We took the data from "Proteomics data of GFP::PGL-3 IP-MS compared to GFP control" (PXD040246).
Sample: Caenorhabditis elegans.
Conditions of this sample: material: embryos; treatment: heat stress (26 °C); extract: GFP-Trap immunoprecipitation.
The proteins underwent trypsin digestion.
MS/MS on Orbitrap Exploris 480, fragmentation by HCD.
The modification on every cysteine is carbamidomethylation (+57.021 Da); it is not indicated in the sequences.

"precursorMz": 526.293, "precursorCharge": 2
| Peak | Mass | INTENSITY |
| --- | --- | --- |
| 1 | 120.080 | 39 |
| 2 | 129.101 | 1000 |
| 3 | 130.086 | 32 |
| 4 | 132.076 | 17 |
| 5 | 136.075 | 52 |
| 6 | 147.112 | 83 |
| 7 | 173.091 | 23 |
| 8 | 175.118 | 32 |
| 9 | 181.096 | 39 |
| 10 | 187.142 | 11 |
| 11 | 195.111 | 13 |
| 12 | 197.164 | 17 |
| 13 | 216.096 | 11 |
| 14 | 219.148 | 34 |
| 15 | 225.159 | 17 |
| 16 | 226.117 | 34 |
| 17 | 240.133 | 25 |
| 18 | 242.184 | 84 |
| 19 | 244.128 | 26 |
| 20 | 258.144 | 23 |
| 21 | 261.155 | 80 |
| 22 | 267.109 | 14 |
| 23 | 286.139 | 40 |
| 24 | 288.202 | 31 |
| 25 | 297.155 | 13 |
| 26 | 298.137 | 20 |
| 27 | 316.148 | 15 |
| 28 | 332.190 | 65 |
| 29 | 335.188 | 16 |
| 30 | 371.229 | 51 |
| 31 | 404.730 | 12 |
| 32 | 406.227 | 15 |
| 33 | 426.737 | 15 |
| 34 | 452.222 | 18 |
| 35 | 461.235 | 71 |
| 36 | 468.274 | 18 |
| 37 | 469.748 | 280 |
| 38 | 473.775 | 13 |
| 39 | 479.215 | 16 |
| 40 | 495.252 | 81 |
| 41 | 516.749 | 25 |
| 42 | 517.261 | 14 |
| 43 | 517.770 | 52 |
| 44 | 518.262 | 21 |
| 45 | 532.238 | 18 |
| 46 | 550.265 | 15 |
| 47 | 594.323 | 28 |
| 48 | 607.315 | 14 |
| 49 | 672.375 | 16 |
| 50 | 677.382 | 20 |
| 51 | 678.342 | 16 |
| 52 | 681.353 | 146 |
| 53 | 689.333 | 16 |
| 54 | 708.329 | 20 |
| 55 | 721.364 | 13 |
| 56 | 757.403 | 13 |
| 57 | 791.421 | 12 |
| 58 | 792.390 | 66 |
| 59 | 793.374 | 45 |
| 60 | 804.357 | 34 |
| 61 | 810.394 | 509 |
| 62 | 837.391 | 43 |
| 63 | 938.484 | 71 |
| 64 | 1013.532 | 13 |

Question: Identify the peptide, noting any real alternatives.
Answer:
  IKESVYANK (99%)

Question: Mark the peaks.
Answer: y1 at 147.11, y2 at 261.16, y3 at 332.19, y4 at 495.25, y5 at 594.32, y6 at 681.35, y7 at 810.39, y8 at 938.48, y8^2+ at 469.75, b2 at 242.18, b3 at 371.23, b7 at 791.42, y1-H2O at 129.10, y1-NH3 at 130.09, y2-NH3 at 244.13, y7-H2O at 792.39, y7-NH3 at 793.37, y8-NH3^2+ at 461.24, b2-NH3 at 225.16, parent-NH3^2+ at 517.77, internal-KE-H2O at 240.13, internal-KE at 258.14, internal-ESV-H2O at 298.14, internal-ESV at 316.15, Imm-Y at 136.08

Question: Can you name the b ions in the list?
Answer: b2, b3 and b7.

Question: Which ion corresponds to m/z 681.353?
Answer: The peak at m/z 681.353 is the ion y6, which here means the last 6 residues (SVYANK), charge 1+.